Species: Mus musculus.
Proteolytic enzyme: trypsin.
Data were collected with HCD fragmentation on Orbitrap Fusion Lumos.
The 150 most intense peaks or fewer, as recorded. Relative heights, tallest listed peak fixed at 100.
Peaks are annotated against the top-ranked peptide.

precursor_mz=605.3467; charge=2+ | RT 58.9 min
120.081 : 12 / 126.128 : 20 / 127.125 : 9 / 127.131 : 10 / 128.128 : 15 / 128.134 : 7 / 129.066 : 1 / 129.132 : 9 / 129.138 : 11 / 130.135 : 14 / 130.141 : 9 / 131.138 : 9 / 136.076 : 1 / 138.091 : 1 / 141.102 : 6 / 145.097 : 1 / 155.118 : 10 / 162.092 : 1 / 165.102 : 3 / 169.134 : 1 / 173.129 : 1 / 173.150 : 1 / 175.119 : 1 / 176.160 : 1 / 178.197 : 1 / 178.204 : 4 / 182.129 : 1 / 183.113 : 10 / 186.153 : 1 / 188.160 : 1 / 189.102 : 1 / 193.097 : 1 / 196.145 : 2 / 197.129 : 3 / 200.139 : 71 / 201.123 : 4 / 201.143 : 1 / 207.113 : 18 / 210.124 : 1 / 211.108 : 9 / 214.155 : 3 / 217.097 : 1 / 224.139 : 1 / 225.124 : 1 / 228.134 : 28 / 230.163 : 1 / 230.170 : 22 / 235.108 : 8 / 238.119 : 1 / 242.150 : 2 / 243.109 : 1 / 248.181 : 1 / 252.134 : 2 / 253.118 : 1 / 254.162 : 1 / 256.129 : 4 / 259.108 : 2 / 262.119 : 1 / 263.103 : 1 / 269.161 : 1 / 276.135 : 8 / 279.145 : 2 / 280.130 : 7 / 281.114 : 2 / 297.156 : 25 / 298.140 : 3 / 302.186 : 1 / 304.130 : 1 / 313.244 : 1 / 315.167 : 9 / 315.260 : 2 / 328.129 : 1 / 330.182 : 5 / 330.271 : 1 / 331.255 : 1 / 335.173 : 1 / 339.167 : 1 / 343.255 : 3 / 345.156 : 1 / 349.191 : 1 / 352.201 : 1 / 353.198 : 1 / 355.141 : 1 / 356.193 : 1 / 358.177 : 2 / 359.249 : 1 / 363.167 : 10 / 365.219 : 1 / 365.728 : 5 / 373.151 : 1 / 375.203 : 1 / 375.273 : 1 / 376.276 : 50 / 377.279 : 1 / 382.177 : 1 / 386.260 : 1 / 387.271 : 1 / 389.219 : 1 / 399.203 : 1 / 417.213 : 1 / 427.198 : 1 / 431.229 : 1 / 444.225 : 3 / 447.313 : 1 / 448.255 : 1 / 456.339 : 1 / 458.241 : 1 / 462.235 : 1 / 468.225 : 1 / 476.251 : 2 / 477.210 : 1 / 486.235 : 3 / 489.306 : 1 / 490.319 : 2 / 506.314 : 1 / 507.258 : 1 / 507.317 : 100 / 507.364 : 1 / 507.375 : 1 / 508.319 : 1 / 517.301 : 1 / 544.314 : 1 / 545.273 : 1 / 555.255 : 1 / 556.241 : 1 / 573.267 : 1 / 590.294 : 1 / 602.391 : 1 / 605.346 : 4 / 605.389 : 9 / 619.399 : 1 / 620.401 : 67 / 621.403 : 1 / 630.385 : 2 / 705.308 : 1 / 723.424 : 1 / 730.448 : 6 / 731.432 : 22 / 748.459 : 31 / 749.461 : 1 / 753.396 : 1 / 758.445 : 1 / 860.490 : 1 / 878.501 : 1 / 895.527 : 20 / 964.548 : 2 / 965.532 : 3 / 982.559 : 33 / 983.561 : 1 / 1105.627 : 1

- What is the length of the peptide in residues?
  Length: 8 residues.

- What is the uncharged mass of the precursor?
  1208.679 Da; that is (m/z − 1.00728) times 2.

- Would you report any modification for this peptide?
  Yes, it carries a TMT 6/10/11-plex tag on K8.

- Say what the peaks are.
  376.276 is y1, 507.317 is y2, 620.401 is y3, 748.459 is y4, 895.527 is y5, 982.559 is y6, 228.134 is b2, 315.167 is b3, 462.235 is b4, 590.294 is b5, 359.249 is y1-NH3, 489.306 is y2-H2O, 602.391 is y3-H2O, 730.448 is y4-H2O, 731.432 is y4-NH3, 878.501 is y5-NH3, 964.548 is y6-H2O, 965.532 is y6-NH3, 210.124 is b2-H2O, 211.108 is b2-NH3, 297.156 is b3-H2O, 298.140 is b3-NH3, 444.225 is b4-H2O, 573.267 is b5-NH3, 200.139 is a2, 605.346 is prec(2+), 173.129 is internal IS-CO, 183.113 is internal IS-H2O, 201.123 is internal IS, 207.113 is internal SF-CO, 214.155 is internal QI-CO, 217.097 is internal SF-H2O, 235.108 is internal SF, 242.150 is internal QI, 276.135 is internal FQ, 345.156 is internal SFQ-H2O, 363.167 is internal SFQ, 389.219 is internal FQI, 476.251 is internal ISFQ, 120.081 is F immonium, 230.170 is intact tag, 126.128 is reporter ion, 127.125 is reporter ion, 127.131 is reporter ion, 128.128 is reporter ion, 128.134 is reporter ion, 129.132 is reporter ion, 129.138 is reporter ion, 130.135 is reporter ion, 130.141 is reporter ion, 131.138 is reporter ion, 201.143 is a2 M+1, 377.279 is y1 M+1, 508.319 is y2 M+1, 621.403 is y3 M+1, 749.461 is y4 M+1, 983.561 is y6 M+1

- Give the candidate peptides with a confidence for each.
  NISFQIMK[TMT6plex] (very high)

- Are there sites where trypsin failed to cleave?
  No missed sites.

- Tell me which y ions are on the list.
  y1, y2, y3, y4, y5 and y6.

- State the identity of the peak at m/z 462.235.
  The ion b4 gives the peak at m/z 462.235; it corresponds to the first 4 residues (NISF), charge 1+.